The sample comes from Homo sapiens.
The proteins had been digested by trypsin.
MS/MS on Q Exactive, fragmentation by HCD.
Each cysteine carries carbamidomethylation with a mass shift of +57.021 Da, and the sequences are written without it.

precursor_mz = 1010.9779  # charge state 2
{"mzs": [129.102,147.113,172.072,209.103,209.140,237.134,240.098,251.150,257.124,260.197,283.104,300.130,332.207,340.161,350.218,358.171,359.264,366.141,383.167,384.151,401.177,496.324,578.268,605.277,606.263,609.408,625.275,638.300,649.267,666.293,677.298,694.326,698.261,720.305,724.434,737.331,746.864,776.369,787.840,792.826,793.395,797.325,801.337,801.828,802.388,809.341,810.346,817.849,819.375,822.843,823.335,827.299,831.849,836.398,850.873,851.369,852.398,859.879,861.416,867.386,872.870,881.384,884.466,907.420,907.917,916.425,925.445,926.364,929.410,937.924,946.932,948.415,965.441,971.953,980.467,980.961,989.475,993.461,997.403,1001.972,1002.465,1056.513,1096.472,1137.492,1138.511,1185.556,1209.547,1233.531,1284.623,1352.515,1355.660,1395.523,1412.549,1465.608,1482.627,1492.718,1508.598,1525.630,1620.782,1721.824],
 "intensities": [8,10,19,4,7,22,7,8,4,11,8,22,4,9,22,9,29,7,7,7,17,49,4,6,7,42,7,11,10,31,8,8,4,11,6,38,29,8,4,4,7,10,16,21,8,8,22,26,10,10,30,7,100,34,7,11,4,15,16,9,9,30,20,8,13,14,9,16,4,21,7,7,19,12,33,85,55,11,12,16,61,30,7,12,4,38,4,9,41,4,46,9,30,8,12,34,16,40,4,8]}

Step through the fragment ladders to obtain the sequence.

Neutral precursor mass: 2019.941 Da, from m/z 1010.9779 at charge 2+.

Take water plus a proton (19.018) as the start and read the y series from the C-terminus:
y1 147.113: +128.095 = K
y2 260.197: +113.084 = L/I
y3 359.264: +99.067 = V
y4 496.324: +137.060 = H
y5 609.408: +113.084 = L/I
y6 724.434: +115.026 = D
y7 884.466: +160.032 = C(+57.02)
y9 1056.513: +172.047 = possibly D + G (order not shown)
y10 1185.556: +129.043 = E
y11 1284.623: +99.067 = V
y12 1355.660: +71.037 = A
y13 1492.718: +137.058 = H
y14 1620.782: +128.064 = Q
y15 1721.824: +101.042 = T
Spacing between the final y ion and MH+: 299.12 = an unread stretch

b series | from N-terminus | start H+ (1.007):
b 172.072: +171.065 = possibly G + N (order not shown)
b 300.130: +128.058 = Q
b 401.177: +101.047 = T
b 666.293: +265.116 = possibly H + Q (order not shown)
b 737.331: +71.038 = A
b 836.398: +99.067 = V
b 965.441: +129.043 = E
b 1137.492: +172.051 = possibly D + G (order not shown)
b 1412.549: +275.057 = possibly C(+57.02) + D (order not shown)
b 1525.630: +113.081 = L/I

The steps fix <171.065>QTQHAVE<172.051>CDLHVLK, where a mass stands for residues that they leave open. Any L could be I.

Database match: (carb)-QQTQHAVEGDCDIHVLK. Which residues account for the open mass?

171.065 = (carb)-Q (calculated 171.064)
172.051 = GD (calculated 172.048)
Its calculated mass is 2019.943 Da, and the precursor gives 2019.941.

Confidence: good, 85%
Interpreted peaks:
b14++: 831.849
precursor-NH3++: 1002.465
y4: 496.324
y12: 1355.660
y5: 609.408
y11: 1284.623
b13: 1525.630
b6: 737.331
y10: 1185.556
y13: 1492.718
b7: 836.398
b5: 666.293
y9: 1056.513
b12: 1412.549
b14-NH3++: 823.335
b15++: 881.384
y3: 359.264
y13++: 746.864
internal-HV: 237.134
internal-IHV: 350.218
b2: 300.130
b16++: 937.924
y7: 884.466
b8: 965.441
b1: 172.072
b3: 401.177
precursor-H2O++: 1001.972
b13-NH3: 1508.598
y15++: 861.416
b10: 1137.492
y2: 260.197
a5: 638.300
b6-NH3: 720.305
y1: 147.113
b7-NH3: 819.375
b14-H2O++: 822.843
b11++: 649.267
y16++: 925.445
b15-NH3++: 872.870
internal-QTQ-H2O: 340.161
internal-QTQ: 358.171
b12-NH3: 1395.523
internal-IH: 251.150
b2-NH3: 283.104
y15: 1721.824
y1-H2O: 129.102
internal-HV-CO: 209.140
b3-H2O: 383.167
b8-NH3: 948.415
b3-NH3: 384.151
y6: 724.434
internal-HA: 209.103
y14: 1620.782
b16-NH3++: 929.410
b12-NH3++: 698.261